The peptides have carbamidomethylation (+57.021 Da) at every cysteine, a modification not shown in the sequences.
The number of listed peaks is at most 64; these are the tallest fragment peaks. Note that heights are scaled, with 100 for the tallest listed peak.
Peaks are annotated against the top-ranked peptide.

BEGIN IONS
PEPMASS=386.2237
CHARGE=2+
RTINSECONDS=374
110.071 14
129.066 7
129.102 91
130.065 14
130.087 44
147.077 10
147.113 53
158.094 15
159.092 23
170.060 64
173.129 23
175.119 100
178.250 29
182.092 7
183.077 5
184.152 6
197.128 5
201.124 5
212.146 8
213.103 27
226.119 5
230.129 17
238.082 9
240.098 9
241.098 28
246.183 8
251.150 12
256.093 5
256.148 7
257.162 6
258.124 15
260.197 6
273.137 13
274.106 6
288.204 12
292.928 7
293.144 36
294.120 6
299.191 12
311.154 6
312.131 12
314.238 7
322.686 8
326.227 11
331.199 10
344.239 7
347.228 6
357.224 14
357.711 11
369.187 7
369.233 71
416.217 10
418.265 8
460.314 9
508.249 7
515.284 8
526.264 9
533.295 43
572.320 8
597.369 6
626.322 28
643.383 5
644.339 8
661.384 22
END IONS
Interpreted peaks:
147.113  y1 +K
246.183  y2 +V
347.228  y3 +T
460.314  y4 +L
597.369  y5 +H
299.191  y5^2
312.131  b3 +SSH
526.264  b5 +LT
129.102  y1-H2O
130.087  y1-NH3
294.120  b3-H2O
508.249  b5-H2O
147.077  a2
110.071  immonium H
Peptide call: SSHLTVK
How sure: firm, 99%
Theoretical neutral mass: 770.4287 Da; Error: +5.4 ppm; Cleavages seen: 5 of 6; Cleavage: one end was not made by the enzyme; Residues the ladder does not order: none

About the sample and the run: Source organism: Moorella thermoacetica ATCC 39073. Recorded for this sample: strain: ATCC 39073. Digestion of the proteins employed trypsin. Setup: Orbitrap Fusion Lumos, HCD.